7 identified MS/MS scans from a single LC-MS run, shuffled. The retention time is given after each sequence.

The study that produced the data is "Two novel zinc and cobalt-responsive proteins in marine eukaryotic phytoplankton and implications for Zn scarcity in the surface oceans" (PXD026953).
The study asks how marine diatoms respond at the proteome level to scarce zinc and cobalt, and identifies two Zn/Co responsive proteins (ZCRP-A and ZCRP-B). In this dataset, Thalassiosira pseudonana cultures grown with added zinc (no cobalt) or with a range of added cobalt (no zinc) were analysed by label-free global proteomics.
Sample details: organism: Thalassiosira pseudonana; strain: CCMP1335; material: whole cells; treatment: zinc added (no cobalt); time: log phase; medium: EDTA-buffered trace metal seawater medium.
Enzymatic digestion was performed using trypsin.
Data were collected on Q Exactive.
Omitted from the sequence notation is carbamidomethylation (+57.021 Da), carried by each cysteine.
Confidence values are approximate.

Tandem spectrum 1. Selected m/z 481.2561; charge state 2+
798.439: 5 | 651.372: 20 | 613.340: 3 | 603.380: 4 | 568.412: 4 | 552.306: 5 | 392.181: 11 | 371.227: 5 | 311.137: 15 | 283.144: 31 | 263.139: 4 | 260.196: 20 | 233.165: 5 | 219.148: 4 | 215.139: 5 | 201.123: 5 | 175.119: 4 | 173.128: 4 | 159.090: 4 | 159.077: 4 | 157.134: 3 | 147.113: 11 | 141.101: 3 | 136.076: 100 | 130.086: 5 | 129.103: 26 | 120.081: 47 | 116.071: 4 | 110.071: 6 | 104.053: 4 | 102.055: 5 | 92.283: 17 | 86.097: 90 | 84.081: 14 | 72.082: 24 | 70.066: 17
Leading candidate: YFVYEIK, 99%
Annotated peaks: [(72.082, "Imm-V"), (84.081, "Imm-K-17"), (86.097, "Imm-L/I"), (102.055, "Imm-E"), (120.081, "Imm-F"), (129.103, "y1-18"), (130.086, "y1-17"), (136.076, "Imm-Y"), (147.113, "y1"), (260.196, "y2"), (263.139, "internal VY"), (283.144, "a2"), (311.137, "b2"), (371.227, "y3-18"), (392.181, "internal VYE"), (552.306, "y4"), (651.372, "y5"), (798.439, "y6")]
Retention time: 114.8 min

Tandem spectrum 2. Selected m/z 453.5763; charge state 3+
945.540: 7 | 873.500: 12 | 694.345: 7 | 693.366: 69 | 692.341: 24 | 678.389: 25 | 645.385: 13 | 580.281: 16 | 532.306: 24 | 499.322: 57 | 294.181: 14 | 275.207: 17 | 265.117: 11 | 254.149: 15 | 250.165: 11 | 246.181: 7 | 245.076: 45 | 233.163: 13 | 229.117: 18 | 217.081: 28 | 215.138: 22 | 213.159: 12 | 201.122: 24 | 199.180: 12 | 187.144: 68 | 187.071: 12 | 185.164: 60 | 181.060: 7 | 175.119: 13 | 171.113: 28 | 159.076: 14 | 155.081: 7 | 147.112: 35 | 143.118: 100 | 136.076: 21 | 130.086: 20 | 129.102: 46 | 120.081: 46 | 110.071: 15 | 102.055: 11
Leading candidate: AVDEADLLAADKK, 99%
Annotated peaks: [(102.055, "Imm-E"), (129.102, "y1-18"), (130.086, "y1-17"), (143.118, "a2"), (147.112, "y1"), (171.113, "b2"), (275.207, "y2"), (532.306, "y5"), (645.385, "y6"), (873.500, "y8")]
Retention time: 83.3 min

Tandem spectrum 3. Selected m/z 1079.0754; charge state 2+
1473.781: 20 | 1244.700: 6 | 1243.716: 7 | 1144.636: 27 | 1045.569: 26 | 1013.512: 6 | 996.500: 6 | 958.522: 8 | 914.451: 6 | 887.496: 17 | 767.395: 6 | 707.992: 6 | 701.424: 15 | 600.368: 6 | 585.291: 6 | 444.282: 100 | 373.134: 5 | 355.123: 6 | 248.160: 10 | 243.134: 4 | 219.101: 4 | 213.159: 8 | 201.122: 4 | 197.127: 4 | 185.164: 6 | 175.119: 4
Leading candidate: VLEQDVTEVVSAWTGVPVTK, 99%
Annotated peaks: [(185.164, "a2"), (197.127, "internal VP"), (201.122, "internal VT"), (213.159, "b2"), (243.134, "internal LE"), (248.160, "y2"), (355.123, "internal EQD-18"), (373.134, "internal EQD"), (444.282, "y4"), (585.291, "b5"), (600.368, "y6"), (701.424, "y7"), (767.395, "b7-18"), (887.496, "y8"), (914.451, "b8"), (958.522, "y9"), (996.500, "b9-17"), (1013.512, "b9"), (1045.569, "y10"), (1144.636, "y11"), (1243.716, "y12"), (1473.781, "y14")]
Retention time: 209.0 min

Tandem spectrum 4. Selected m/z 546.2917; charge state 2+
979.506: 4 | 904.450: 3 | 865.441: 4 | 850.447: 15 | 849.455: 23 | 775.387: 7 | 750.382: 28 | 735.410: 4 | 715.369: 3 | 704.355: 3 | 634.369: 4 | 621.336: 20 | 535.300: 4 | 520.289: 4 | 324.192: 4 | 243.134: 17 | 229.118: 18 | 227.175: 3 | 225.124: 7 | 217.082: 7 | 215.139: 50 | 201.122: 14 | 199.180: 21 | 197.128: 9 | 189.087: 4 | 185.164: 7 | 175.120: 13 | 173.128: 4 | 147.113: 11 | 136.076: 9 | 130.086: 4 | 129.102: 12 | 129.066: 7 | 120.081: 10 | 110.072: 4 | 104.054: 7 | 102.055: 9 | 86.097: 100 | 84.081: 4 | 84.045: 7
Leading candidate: EIVETTIMR, 99%
Annotated peaks: [(84.045, "Imm-E-18"), (86.097, "Imm-L/I"), (102.055, "a1"), (104.054, "Imm-M"), (175.120, "y1"), (201.122, "internal VE-28"), (215.139, "a2"), (225.124, "b2-18"), (229.118, "internal VE"), (243.134, "b2"), (324.192, "b3-18"), (520.289, "y4"), (621.336, "y5"), (750.382, "y6"), (849.455, "y7")]
Retention time: 90.9 min

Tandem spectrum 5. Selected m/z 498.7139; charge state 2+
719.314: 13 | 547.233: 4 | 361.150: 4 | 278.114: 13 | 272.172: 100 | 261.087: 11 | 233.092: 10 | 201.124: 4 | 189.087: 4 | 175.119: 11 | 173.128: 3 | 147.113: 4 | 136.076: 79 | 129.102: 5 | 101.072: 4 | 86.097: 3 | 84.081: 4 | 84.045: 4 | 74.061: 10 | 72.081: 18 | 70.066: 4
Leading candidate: YNTACDPR, 99%
Annotated peaks: [(70.066, "Imm-P"), (74.061, "Imm-T"), (136.076, "Imm-Y"), (175.119, "y1"), (261.087, "b2-17"), (272.172, "y2"), (278.114, "b2"), (361.150, "b3-18"), (547.233, "y4"), (719.314, "y6")]
Retention time: 28.7 min

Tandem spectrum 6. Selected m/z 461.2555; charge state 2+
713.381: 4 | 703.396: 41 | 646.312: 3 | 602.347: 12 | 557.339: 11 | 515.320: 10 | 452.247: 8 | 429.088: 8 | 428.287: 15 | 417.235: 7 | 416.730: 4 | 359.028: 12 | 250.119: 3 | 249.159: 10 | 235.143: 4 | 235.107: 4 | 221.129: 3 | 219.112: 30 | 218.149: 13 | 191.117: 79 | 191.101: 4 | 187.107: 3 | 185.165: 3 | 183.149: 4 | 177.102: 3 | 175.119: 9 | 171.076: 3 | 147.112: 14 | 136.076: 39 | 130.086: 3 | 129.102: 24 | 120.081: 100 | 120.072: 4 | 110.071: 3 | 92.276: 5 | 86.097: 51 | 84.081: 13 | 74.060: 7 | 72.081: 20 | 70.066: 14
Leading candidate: AFTSSPIAK, 99%
Annotated peaks: [(70.066, "Imm-P"), (74.060, "Imm-T"), (84.081, "Imm-K-17"), (86.097, "Imm-L/I"), (120.081, "Imm-F"), (129.102, "y1-18"), (130.086, "y1-17"), (147.112, "y1"), (191.117, "a2"), (218.149, "y2"), (219.112, "b2"), (249.159, "y5-18(2+)"), (416.730, "y8-18(2+)"), (428.287, "y4"), (452.247, "parent-18(2+)"), (515.320, "y5"), (602.347, "y6"), (703.396, "y7")]
Retention time: 61.2 min

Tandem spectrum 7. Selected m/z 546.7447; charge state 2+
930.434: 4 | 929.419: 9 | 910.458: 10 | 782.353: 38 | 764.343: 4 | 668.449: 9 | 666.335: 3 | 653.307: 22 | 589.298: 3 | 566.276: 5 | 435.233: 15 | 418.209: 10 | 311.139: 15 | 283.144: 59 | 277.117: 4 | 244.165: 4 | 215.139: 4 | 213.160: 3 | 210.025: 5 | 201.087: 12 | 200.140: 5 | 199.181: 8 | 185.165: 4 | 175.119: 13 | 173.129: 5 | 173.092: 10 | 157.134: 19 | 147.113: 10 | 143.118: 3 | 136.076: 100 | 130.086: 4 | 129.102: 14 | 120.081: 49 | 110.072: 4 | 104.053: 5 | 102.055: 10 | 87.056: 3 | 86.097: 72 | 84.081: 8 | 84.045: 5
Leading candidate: YFESMPYR, 99%
Annotated peaks: [(84.045, "Imm-E-18"), (102.055, "Imm-E"), (104.053, "Imm-M"), (120.081, "Imm-F"), (136.076, "Imm-Y"), (175.119, "y1"), (277.117, "internal FE"), (283.144, "a2"), (311.139, "b2"), (418.209, "y3-17"), (435.233, "y3"), (566.276, "y4"), (653.307, "y5"), (764.343, "y6-18"), (782.353, "y6"), (929.419, "y7")]
Retention time: 95.3 min